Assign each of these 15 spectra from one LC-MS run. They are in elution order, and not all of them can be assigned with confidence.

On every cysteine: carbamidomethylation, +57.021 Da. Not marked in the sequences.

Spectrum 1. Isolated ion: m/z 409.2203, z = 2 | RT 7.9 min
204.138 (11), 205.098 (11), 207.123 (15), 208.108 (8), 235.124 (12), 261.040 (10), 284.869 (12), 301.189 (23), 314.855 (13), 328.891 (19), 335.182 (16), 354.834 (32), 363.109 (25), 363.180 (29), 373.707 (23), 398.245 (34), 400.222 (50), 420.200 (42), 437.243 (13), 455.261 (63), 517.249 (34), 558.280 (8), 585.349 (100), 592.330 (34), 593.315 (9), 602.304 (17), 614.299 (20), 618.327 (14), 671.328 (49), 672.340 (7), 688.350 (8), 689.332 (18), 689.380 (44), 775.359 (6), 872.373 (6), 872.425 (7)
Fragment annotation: no ion series assigned
Proposed sequence: no reliable match
Observed mass: 816.426 Da

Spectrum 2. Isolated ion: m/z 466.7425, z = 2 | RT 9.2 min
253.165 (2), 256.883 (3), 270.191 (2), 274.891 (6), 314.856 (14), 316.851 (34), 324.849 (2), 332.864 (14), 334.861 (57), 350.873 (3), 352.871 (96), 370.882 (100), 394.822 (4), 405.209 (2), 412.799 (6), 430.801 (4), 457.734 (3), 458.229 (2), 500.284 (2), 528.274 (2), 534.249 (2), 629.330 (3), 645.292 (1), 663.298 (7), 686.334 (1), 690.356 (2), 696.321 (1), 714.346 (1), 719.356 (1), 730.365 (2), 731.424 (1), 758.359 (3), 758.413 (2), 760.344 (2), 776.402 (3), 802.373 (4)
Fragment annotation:
y3 +TER	405.209
y4 +E	534.249
y5 +E	663.298
b2 +LR	270.191
b4 +EE	528.274
b5 +T	629.330
b6 +E	758.359
y5-H2O	645.292
y6-NH3	802.373
b2-NH3	253.165
a6	730.365
precursor-H2O(2+)	457.734
precursor-NH3(2+)	458.229
Proposed sequence: LREETER - fairly high, 90%
Theoretical neutral mass: 931.4723 Da
Error: -2.0 ppm
Observed mass: 931.470 Da
Residues whose order the peaks leave open: L1-R2

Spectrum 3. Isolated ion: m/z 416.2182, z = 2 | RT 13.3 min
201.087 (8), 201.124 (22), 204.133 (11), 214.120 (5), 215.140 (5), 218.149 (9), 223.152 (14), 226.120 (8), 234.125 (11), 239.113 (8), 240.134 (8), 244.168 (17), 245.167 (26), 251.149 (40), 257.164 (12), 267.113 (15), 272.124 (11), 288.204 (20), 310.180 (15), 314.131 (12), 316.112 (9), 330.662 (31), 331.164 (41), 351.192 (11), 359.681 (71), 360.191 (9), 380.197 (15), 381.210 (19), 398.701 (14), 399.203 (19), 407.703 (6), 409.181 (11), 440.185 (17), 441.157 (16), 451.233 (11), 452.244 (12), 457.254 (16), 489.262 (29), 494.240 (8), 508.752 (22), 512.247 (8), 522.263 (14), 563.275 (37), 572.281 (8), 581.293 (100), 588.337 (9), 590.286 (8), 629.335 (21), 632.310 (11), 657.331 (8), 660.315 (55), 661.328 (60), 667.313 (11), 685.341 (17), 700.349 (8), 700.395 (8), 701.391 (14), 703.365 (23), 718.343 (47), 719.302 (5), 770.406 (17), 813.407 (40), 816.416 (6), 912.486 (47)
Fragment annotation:
y2 +YK	310.180
y3 +A	381.210
y4 +A	452.244
y5 +E	581.293
y6 +H	718.343
y6(2+)	359.681
b2 +LH	251.149
b3 +E	380.197
b4 +A	451.233
b4(2+)	226.120
b5 +A	522.263
b6 +Y	685.341
y5-H2O	563.275
y6-H2O	700.349
b6-H2O	667.313
a2	223.152
precursor-NH3(2+)	407.703
int EAA	272.124
int HEAA	409.181
Proposed sequence: LHEAAYK - fairly high, 85%
Theoretical neutral mass: 830.4287 Da
Error: -8.2 ppm
Observed mass: 830.422 Da
Residues whose order the peaks leave open: none

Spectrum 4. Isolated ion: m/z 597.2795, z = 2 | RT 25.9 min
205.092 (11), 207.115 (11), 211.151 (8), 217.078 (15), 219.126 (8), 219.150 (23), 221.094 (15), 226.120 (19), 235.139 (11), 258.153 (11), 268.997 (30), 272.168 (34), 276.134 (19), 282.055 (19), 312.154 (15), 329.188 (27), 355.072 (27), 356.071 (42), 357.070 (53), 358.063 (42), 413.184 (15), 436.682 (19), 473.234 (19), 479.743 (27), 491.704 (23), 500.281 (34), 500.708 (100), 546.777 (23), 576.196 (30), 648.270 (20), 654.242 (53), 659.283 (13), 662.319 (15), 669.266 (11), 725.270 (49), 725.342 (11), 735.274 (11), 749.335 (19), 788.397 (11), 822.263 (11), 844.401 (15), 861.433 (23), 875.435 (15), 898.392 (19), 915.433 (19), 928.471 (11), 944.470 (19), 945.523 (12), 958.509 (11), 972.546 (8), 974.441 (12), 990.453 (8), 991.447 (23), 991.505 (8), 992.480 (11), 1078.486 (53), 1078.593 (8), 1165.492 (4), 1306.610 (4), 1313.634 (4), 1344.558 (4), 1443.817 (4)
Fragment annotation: no ion series assigned
Proposed sequence: unassigned
Observed mass: 1192.544 Da

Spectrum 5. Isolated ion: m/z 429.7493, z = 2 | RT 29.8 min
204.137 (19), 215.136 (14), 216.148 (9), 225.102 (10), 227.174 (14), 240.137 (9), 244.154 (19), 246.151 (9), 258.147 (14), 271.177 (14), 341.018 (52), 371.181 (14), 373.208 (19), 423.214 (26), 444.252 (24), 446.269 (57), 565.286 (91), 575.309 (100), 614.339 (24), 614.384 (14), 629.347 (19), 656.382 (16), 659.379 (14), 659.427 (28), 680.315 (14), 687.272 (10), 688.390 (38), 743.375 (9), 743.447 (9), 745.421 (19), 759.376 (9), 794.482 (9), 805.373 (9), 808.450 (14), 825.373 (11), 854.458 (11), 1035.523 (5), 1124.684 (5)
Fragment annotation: no ion series assigned
Proposed sequence: unassigned
Observed mass: 857.484 Da

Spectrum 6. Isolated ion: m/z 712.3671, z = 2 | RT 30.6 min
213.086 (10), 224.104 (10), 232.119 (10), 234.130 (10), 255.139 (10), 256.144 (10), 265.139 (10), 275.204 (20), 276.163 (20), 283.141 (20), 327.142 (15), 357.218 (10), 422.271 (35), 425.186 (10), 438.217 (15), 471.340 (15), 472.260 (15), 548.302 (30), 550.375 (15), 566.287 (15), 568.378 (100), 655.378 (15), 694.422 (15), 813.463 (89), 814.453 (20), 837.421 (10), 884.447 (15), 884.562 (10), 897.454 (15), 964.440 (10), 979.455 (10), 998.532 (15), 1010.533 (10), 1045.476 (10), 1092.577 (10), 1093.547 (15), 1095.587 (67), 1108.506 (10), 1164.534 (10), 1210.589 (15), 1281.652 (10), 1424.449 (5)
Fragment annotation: no ion series assigned
Proposed sequence: no confident match
Observed mass: 1422.720 Da

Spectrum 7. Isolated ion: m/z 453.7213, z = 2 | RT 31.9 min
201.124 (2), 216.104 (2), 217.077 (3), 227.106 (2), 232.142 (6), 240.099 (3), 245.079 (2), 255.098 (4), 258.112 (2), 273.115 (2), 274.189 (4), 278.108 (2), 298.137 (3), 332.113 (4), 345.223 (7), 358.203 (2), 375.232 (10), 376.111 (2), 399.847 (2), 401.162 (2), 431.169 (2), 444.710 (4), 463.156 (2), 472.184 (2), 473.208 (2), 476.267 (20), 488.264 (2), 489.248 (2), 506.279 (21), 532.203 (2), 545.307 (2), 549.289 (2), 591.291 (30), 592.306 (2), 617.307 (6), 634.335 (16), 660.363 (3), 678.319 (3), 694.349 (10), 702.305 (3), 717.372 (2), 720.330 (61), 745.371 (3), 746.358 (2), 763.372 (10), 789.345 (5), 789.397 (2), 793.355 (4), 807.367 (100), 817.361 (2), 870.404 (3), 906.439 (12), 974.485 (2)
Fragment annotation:
y2 +VR	274.189
y3 +T	375.232
y4 +M	506.279
y5 +Q	634.335
y6 +E	763.372
b3 +(+42.01)-TEQ	401.162
b4 +M	532.203
y3-NH3	358.203
y4-H2O	488.264
y4-NH3	489.248
y5-NH3	617.307
y6-H2O	745.371
y6-NH3	746.358
b2-H2O	255.098
precursor-H2O(2+)	444.710
Proposed sequence: (+42.01)-TEQMTVR - fairly high, 90%
Theoretical neutral mass: 905.4277 Da
Error: +0.4 ppm
Observed mass: 905.428 Da
Residues whose order the peaks leave open: V6-R7

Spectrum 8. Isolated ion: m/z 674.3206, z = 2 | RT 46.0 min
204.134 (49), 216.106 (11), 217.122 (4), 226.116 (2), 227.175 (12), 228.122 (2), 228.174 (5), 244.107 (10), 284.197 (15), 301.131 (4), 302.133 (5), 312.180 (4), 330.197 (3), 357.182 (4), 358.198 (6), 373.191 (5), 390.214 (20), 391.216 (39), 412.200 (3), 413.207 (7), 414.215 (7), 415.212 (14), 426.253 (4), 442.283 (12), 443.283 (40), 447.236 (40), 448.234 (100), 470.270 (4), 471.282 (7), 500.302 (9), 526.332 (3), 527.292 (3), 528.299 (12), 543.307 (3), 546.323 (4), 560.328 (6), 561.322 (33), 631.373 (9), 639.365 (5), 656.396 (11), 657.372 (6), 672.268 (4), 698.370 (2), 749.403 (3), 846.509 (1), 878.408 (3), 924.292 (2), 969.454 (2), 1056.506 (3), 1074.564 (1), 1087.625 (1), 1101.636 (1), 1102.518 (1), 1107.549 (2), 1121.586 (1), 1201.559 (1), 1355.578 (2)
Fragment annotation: no ion series assigned
Proposed sequence: unknown
Observed mass: 1346.627 Da

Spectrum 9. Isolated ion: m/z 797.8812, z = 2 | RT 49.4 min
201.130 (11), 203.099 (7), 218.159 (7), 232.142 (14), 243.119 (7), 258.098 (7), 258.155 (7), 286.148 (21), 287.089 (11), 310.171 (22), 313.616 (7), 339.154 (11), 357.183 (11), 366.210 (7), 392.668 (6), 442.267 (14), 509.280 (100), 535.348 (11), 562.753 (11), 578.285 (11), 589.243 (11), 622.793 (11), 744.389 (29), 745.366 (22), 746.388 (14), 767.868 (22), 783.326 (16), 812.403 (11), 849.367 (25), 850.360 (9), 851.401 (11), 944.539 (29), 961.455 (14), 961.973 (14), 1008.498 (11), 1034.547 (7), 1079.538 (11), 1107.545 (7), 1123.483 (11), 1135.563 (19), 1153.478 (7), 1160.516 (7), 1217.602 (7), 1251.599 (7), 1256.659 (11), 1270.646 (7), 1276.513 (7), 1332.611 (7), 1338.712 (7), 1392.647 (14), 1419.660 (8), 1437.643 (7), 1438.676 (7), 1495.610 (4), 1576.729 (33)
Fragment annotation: no ion series assigned
Proposed sequence: unassigned
Observed mass: 1593.748 Da

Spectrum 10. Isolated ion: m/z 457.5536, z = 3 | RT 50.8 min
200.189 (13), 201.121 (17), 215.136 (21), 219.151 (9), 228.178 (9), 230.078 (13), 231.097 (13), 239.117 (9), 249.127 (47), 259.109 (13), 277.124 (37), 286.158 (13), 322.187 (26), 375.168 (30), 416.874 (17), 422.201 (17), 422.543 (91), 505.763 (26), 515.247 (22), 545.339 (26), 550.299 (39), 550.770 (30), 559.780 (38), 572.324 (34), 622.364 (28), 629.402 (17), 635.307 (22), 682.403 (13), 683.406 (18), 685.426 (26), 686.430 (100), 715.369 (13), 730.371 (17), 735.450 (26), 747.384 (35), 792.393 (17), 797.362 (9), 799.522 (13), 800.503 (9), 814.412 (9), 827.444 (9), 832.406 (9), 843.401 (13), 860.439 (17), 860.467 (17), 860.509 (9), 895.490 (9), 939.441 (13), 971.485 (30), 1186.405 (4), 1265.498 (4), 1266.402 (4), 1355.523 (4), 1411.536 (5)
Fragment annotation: no ion series assigned
Proposed sequence: unidentified
Observed mass: 1369.639 Da

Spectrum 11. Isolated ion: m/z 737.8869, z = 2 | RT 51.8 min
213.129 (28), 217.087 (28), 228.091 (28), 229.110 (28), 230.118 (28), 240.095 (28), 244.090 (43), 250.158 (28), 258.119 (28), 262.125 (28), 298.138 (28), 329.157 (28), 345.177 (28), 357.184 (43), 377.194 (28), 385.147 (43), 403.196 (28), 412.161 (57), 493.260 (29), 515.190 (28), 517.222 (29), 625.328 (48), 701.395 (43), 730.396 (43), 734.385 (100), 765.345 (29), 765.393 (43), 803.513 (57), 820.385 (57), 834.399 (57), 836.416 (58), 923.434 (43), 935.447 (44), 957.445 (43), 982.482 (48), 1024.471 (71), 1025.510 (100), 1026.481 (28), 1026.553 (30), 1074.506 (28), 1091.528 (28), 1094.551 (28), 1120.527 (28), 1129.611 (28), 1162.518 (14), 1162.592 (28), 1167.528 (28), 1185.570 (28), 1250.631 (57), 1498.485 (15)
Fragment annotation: no ion series assigned
Proposed sequence: unknown
Observed mass: 1473.759 Da

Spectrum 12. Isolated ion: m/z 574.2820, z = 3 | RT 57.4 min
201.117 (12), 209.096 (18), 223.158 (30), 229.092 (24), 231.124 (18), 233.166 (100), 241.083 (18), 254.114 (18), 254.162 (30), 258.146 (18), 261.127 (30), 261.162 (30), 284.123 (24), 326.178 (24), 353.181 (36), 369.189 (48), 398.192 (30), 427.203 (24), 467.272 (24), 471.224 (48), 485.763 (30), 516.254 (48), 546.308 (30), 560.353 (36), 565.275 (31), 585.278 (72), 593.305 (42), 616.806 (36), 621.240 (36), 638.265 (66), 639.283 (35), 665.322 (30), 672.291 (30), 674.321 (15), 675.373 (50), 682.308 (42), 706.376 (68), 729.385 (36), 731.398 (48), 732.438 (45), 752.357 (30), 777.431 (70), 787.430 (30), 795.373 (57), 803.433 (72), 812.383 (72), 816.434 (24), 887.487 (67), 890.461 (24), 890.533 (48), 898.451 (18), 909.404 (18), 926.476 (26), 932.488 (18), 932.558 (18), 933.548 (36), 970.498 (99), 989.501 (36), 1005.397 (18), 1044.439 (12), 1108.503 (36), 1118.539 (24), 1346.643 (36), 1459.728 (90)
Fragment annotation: no ion series assigned
Proposed sequence: no confident match
Observed mass: 1719.824 Da

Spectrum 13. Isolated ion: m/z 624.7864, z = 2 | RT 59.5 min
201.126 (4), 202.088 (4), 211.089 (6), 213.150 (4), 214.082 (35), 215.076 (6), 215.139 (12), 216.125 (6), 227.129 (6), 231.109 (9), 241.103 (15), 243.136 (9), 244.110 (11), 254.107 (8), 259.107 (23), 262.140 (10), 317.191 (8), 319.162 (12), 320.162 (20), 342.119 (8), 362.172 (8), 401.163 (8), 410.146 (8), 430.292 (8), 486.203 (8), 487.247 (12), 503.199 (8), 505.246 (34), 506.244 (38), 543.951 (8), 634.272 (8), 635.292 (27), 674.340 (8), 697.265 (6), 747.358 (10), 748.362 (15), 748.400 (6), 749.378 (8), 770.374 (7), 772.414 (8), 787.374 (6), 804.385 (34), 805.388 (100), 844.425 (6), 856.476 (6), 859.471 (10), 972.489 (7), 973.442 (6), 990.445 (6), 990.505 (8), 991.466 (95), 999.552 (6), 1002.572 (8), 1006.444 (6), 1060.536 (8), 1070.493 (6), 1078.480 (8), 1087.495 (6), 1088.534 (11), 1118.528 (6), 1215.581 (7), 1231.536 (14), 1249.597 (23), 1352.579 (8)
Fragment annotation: no ion series assigned
Proposed sequence: no reliable match
Observed mass: 1247.558 Da

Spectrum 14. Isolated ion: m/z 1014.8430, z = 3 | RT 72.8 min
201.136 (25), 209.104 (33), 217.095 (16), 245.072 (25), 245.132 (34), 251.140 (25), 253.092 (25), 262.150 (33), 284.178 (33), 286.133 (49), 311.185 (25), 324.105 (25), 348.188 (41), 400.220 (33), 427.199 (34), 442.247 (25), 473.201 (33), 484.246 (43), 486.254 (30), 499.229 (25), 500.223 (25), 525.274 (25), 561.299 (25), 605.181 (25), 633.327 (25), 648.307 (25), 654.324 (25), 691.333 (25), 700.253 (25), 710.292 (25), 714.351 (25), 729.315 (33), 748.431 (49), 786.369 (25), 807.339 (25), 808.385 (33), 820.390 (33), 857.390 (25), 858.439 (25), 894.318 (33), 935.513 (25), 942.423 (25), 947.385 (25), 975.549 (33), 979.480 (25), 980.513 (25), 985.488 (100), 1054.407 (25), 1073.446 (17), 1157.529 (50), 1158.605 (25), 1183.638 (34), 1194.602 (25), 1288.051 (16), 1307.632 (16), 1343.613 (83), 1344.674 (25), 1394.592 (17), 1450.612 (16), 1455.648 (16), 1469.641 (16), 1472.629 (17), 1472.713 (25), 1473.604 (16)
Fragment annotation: no ion series assigned
Proposed sequence: unassigned
Observed mass: 3041.507 Da

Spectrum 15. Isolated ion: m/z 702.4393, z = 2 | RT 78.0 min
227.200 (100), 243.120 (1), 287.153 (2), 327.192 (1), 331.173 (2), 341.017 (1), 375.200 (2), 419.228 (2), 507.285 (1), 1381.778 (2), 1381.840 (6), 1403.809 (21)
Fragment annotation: no ion series assigned
Proposed sequence: TVLGLLLSLYRR - very low, 30%
Observed mass: 1402.864 Da

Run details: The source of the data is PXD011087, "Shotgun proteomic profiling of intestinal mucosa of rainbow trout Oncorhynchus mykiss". The analysed material came from Oncorhynchus mykiss. Experimental condition: material: posterior intestinal mucosa; treatment: Yersinia ruckeri biotype 2 (A7959-11) bath exposure; time: 3 days post exposure; extract: FASP tryptic digest. The proteins were cleaved with trypsin. Instrument: TripleTOF 5600.